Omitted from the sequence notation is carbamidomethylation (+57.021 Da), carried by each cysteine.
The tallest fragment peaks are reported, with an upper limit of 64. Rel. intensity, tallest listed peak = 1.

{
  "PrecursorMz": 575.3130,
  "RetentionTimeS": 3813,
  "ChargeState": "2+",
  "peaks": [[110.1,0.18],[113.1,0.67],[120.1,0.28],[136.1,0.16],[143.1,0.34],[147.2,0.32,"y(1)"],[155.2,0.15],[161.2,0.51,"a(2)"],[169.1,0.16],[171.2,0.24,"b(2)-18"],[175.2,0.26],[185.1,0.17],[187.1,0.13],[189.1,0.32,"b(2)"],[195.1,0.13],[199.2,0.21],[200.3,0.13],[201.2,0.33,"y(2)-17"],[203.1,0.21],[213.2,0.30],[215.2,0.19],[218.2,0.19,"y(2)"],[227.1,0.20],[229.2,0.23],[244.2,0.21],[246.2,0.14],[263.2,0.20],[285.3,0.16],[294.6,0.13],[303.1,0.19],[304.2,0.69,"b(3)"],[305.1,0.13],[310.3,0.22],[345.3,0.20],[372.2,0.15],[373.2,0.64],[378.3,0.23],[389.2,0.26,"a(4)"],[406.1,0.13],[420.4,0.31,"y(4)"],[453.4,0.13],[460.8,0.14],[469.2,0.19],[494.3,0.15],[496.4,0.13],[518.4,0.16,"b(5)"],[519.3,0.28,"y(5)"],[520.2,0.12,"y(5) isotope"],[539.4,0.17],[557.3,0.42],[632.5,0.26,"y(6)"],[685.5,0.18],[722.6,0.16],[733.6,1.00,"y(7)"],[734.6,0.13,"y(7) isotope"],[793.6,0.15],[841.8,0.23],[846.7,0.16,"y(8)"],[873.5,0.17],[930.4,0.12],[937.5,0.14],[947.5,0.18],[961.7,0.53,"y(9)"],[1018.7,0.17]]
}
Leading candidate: GMDITIVTTAK (confidence 99%)
Modified residues: none
Formula: C49H88N12O17S
Theoretical neutral mass: 1148.6111 Da
Share of listed intensity explained: 38%
Bond coverage: 8 of 10
Observed mass: 1148.611 Da

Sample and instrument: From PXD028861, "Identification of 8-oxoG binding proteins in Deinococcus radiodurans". The sample is from Deinococcus radiodurans R1 = ATCC 13939 = DSM 20539. Sample conditions: strain: R1 (ATCC 13939); material: whole-cell lysate; genotype: wild type; treatment: 8-oxoG-modified RNA bait; medium: TGY; time: harvested at OD600 0.8; extract: RNA affinity pull-down eluate. Protein digestion was performed with trypsin. The fragmentation method was HCD. Low-resolution MS/MS; allow 0.5 m/z on fragment masses.